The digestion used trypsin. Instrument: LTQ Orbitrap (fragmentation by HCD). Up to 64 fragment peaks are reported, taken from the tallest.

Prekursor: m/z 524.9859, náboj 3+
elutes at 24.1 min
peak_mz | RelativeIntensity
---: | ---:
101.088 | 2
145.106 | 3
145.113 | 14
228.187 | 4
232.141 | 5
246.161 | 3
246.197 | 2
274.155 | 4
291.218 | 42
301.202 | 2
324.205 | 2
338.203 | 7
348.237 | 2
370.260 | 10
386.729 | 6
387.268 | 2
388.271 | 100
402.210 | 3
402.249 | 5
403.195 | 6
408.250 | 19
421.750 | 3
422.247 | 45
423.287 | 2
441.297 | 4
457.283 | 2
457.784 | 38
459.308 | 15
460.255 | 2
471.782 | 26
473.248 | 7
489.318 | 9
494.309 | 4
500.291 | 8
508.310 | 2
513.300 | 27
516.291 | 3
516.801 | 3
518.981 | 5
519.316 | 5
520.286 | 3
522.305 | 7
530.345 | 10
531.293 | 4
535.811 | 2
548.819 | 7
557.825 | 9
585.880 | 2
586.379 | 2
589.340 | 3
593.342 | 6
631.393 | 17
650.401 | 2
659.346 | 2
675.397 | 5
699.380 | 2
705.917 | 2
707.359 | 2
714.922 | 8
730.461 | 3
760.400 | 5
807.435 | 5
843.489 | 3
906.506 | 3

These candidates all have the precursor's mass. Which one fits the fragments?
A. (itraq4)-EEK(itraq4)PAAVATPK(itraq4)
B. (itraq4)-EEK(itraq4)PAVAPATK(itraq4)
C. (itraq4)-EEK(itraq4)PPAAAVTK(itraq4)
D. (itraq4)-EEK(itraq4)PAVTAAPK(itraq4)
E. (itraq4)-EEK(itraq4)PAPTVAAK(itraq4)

D
Number of matched b and y ions: 14 for A, 13 for B, 8 for C, 19 for D and 11 for E.

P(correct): 90%
Explained peaks:
| m/z | ion |
|---|---|
| 388.271 | y2 |
| 422.247 | b5(2+) |
| 291.218 | y1 |
| 513.300 | b7-18(2+) |
| 471.782 | b6(2+) |
| 631.393 | y5 |
| 459.308 | y3 |
| 530.345 | y4 |
| 370.260 | y2-18 |
| 557.825 | b8(2+) |
| 522.305 | b7(2+) |
| 548.819 | b8-18(2+) |
| 338.203 | b3(2+) |
| 403.195 | b2 |
| 386.729 | b4(2+) |
| 593.342 | b9(2+) |
| 675.397 | b3 |
| 402.249 | int EK(itraq4) |
| 519.316 | parent-17(3+) |
| 518.981 | parent-18(3+) |
| 274.155 | b1 |
| 441.297 | y3-18 |
| 730.461 | y6 |
| 843.489 | b5 |
| 246.161 | a1 |
| 586.379 | y9(2+) isotope |
| 585.880 | y9(2+) |
| 650.401 | y10(2+) |